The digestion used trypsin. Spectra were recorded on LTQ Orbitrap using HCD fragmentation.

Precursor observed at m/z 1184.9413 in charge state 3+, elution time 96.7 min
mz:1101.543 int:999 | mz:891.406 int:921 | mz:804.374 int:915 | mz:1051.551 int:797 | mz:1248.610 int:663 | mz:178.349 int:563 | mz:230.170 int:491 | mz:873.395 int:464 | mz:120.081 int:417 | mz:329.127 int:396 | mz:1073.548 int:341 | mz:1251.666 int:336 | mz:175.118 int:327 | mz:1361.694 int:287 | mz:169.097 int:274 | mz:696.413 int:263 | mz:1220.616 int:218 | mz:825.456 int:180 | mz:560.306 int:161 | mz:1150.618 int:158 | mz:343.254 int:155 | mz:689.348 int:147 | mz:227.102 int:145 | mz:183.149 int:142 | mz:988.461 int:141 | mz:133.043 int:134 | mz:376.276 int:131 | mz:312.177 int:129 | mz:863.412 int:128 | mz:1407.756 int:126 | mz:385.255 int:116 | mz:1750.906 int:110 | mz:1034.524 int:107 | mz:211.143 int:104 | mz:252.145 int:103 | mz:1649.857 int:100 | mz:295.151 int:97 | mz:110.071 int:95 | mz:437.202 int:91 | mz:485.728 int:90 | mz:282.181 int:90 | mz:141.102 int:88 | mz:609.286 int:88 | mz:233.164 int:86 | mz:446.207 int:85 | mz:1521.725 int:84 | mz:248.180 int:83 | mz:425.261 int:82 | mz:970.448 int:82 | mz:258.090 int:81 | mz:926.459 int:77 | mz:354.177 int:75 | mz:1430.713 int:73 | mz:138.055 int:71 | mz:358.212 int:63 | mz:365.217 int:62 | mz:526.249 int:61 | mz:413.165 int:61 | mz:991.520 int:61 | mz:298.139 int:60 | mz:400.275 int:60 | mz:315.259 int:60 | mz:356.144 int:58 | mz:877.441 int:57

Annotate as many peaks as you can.
175.118 is y1 +R, 312.177 is y2 +H, 425.261 is y3 +L, 696.413 is y6 +GLT, 825.456 is y7 +E, 1051.551 is y9 +PE, 1150.618 is y10 +V, 1251.666 is y11 +T, 1407.756 is y13 +GV, 1649.857 is y16 +GAN, 1750.906 is y17 +T, 343.254 is b1 +(tmt)-L, 400.275 is b2 +G, 560.306 is b3 +C(cam), 689.348 is b4 +E, 804.374 is b5 +D, 891.406 is b6 +S, 988.461 is b7 +P, 1101.543 is b8 +I, 1248.610 is b9 +F, 1361.694 is b10 +I, 1521.725 is b11 +C(cam), 295.151 is y2-NH3, 1034.524 is y9-NH3, 873.395 is b6-H2O, 970.448 is b7-H2O, 315.259 is a1, 863.412 is a6, 1073.548 is a8, 1220.616 is a9, 141.102 is PA-CO internal, 169.097 is PA internal, 183.149 is PI-CO internal, 211.143 is PI internal, 227.102 is PE internal, 258.090 is C(cam)P internal, 282.181 is PAL internal, 329.127 is C(cam)PA internal, 356.144 is PEE internal, 358.212 is PIF internal, 413.165 is PEEG internal, 526.249 is PEEGL internal, 110.071 is imm H, 120.081 is imm F, 133.043 is imm C(cam), 230.170 is tag ion

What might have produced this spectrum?
(tmt)-LGC(cam)EDSPIFIC(cam)PALTGANGVTVPEEGLTLHR
Est. probability: 0.99

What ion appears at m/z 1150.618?
The annotation at m/z 1150.618 is y10, which stands for the last 10 residues (VPEEGLTLHR), charge 1+.

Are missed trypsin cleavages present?
Zero.